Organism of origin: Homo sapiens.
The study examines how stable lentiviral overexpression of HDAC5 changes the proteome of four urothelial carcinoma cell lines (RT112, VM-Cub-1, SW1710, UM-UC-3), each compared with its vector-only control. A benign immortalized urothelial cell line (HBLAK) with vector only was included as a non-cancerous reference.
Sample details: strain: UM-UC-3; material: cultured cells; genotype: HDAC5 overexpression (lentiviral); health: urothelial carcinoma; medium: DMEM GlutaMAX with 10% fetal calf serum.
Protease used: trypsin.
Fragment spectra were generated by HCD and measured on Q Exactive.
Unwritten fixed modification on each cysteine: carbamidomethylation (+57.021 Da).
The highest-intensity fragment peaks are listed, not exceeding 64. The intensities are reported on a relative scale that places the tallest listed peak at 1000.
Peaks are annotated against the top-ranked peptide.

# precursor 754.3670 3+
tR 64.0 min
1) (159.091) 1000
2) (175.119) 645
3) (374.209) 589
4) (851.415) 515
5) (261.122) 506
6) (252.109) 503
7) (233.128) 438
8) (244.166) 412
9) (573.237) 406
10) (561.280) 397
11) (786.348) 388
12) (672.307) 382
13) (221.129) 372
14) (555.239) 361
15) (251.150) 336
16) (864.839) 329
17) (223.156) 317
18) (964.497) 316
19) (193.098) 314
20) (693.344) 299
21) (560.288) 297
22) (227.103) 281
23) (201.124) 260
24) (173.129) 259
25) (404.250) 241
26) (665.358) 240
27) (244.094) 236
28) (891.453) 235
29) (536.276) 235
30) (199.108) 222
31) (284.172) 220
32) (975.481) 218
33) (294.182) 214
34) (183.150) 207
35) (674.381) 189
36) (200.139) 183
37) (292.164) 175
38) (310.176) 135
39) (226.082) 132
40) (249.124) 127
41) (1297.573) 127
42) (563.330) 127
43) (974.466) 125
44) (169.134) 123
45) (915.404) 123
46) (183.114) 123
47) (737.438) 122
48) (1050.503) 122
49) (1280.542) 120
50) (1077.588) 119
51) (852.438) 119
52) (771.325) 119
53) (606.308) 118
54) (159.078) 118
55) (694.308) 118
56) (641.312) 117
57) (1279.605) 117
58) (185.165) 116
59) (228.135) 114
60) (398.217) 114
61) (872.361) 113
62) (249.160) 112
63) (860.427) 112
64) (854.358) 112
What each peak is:
159.09,imm(W)
284.17,y2+
292.16,b2+
398.22,y3+
561.28,y4+
665.36,b5+
860.43,y7+
974.47,y8+
1280.54,y10-NH3+
1297.57,y10+
Call: KYPYLWLCYNGEIYNHK
Estimated confidence: very strong, 99%
PTMs: only the fixed ones; Molecular formula: C108H149N25O27S; Calculated mass: 2260.0775 Da; Error: +0.7 ppm; Matched intensity: 16%; Protein match: Asparagine synthetase [glutamine-hydrolyzing] (ASNS, P08243); Order not fixed by the main ion series: K1-Y2, P3-L5, W6-L7, C8-Y9, G11-I13, H16-K17